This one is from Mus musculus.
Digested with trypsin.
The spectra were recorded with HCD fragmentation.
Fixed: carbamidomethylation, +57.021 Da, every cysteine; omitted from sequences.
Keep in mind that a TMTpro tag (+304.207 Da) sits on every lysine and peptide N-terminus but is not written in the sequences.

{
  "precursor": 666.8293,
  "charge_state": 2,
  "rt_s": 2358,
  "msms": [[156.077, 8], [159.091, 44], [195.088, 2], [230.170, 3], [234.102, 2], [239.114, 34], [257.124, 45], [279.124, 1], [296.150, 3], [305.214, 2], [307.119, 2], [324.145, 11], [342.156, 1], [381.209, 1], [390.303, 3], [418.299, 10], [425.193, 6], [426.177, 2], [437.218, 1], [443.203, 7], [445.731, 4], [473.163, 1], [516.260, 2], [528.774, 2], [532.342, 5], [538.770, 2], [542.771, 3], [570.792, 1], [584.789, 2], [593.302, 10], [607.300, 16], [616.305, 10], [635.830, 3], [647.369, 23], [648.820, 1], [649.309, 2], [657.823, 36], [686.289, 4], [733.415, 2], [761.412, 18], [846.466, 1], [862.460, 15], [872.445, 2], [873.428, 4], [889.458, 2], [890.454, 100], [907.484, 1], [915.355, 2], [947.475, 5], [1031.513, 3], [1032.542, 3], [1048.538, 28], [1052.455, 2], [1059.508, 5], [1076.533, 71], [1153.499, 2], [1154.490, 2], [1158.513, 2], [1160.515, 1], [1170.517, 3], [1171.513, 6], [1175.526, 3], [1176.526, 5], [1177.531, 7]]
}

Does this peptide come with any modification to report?
The answer is no.

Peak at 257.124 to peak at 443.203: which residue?
Delta = 186.079; match: tryptophan (W) (residue mass 186.079).

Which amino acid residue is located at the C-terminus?
T = threonine.

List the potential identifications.
LNDNEWHT - very strong, 99%

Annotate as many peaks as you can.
{"y(2)": 257.124, "y(3)": 443.203, "y(5)": 686.289, "y(7)": 915.355, "b(1)": 418.299, "b(2)": 532.342, "b(3)": 647.369, "b(4)": 761.412, "b(5)": 890.454, "b(6)": 1076.533, "b(7)(2+)": 607.300, "y(2)-18": 239.114, "y(3)-18": 425.193, "b(5)-18": 872.445, "b(5)-17": 873.428, "b(6)-17": 1059.508, "a(1)": 390.303, "a(4)": 733.415, "a(5)": 862.460, "a(6)": 1048.538, "p-18(2+)": 657.823, "int(WH-28)": 296.150, "int(WH)": 324.145, "int(NDNE)": 473.163, "immonium W": 159.091, "whole tag": 305.214}

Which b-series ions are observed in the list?
b1, b2, b3, b4, b5, b6 and b7.

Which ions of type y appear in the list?
y2, y3, y5 and y7.